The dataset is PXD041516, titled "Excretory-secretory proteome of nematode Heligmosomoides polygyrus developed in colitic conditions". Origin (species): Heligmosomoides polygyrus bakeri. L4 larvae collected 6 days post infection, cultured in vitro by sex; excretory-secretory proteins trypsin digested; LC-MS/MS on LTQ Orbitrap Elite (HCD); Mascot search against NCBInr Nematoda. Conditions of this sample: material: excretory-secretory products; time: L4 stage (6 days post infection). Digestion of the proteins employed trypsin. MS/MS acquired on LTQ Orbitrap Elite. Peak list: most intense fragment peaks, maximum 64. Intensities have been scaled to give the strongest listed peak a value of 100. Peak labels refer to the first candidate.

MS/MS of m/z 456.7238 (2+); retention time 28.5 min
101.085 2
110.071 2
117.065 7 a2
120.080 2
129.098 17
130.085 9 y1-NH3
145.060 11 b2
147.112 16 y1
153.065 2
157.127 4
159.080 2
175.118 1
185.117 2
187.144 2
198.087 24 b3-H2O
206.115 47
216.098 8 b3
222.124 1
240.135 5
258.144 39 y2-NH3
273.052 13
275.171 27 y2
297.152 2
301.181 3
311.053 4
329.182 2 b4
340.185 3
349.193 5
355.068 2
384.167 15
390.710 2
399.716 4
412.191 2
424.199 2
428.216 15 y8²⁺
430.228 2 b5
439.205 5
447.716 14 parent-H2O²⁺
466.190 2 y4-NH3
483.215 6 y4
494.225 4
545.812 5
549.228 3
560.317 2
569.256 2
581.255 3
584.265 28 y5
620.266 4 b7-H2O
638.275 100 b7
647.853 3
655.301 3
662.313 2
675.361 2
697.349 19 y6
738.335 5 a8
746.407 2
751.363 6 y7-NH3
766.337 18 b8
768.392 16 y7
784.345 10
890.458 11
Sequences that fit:
- GSALTADQK with a sodium ion in place of a proton (+21.982 Da) (unlocalised): 0.90
Measured neutral mass: 911.433 Da